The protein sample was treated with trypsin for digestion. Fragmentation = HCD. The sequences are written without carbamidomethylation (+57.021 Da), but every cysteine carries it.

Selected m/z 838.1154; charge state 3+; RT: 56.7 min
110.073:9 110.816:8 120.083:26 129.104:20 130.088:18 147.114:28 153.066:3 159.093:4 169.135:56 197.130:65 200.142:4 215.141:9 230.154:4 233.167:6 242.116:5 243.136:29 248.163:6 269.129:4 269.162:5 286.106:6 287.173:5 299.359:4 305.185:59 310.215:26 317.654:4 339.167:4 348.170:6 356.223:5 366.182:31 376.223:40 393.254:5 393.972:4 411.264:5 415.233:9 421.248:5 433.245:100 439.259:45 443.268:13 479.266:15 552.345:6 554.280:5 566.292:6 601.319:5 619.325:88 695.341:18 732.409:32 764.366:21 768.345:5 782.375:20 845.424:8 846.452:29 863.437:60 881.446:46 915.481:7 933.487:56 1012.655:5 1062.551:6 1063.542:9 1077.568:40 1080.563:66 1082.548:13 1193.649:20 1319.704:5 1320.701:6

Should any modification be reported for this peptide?
No modifications to list.

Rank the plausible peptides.
* LDHISESVPVLELFSNIWGAGTK (prob. 99%)

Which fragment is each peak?
110.073 is imm(H), 120.083 is imm(F), 129.104 is y1-H2O, 130.088 is y1-NH3, 147.114 is y1, 159.093 is imm(W), 169.135 is internal VP-CO, 197.130 is internal VP, 215.141 is internal LE-CO, 230.154 is y2-H2O, 243.136 is internal LE, 248.163 is y2, 287.173 is y3-H2O, 305.185 is y3, 310.215 is internal PVL, 339.167 is b6-H2O++, 348.170 is b6++, 356.223 is internal LEL, 366.182 is b3, 376.223 is y4, 415.233 is y5-H2O, 433.245 is y5, 439.259 is internal PVLE, 479.266 is b4, 552.345 is internal PVLEL, 566.292 is b5, 601.319 is y6-H2O, 619.325 is y6, 695.341 is b6, 732.409 is y7, 764.366 is b7-H2O, 782.375 is b7, 846.452 is y8, 863.437 is b8-H2O, 881.446 is b8, 915.481 is y9-H2O, 933.487 is y9, 1062.551 is y10-H2O, 1063.542 is y10-NH3, 1077.568 is b10, 1080.563 is y10, 1193.649 is y11, 1319.704 is b12, 1320.701 is b12 isotope

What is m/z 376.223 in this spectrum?
m/z: 376.223 | Ion: y4 | Description: the last 4 residues (AGTK), charge 1+

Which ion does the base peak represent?
At m/z 433.245: y5, corresponding to the last 5 residues (GAGTK), charge 1+.

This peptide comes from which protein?
DNA polymerase lambda (POLL, Q9UGP5), residues 325 to 347.

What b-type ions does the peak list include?
b3, b4, b5, b6, b7, b8, b10 and b12.